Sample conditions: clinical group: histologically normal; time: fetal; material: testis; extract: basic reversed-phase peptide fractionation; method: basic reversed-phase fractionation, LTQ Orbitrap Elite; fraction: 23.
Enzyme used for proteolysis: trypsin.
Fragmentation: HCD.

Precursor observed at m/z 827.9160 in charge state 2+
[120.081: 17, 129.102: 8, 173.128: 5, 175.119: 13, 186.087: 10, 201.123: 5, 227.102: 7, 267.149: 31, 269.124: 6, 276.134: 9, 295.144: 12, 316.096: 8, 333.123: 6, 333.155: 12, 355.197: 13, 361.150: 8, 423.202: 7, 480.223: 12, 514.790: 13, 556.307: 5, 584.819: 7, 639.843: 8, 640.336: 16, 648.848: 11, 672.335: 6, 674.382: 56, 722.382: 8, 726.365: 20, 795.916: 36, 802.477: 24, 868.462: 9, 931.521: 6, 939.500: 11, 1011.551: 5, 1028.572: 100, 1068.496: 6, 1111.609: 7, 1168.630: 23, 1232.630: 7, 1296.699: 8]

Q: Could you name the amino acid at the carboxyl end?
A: Arginine, written R.

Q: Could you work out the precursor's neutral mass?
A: 1653.817 Da, where the mass equals 2 times (m/z − 1.00728).

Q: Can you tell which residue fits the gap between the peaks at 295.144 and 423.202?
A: Gap: 128.058 | Match: glutamine (Q) | Residue mass: 128.059

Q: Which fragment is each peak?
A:
| m/z | ion |
|---|---|
| 175.119 | y1 |
| 674.382 | y6 |
| 802.477 | y7 |
| 931.521 | y8 |
| 1028.572 | y9 |
| 514.790 | y9^2+ |
| 1232.630 | y11 |
| 295.144 | b2 |
| 423.202 | b3 |
| 480.223 | b4 |
| 1011.551 | y9-NH3 |
| 1111.609 | y10-CH4SO |
| 1168.630 | y11-CH4SO |
| 672.335 | y12-NH3^2+ |
| 267.149 | a2 |
| 795.916 | parent-CH4SO^2+ |
| 173.128 | int TV-CO |
| 186.087 | int QG |
| 201.123 | int TV |
| 227.102 | int PE |
| 276.134 | int FQ |
| 333.123 | int QGM(ox) |
| 333.155 | int FQG |
| 355.197 | int PEK |
| 120.081 | immonium F |

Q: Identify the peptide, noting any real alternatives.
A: FFQGM(ox)PEKPTTTVR [99%]

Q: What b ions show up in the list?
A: b2, b3 and b4.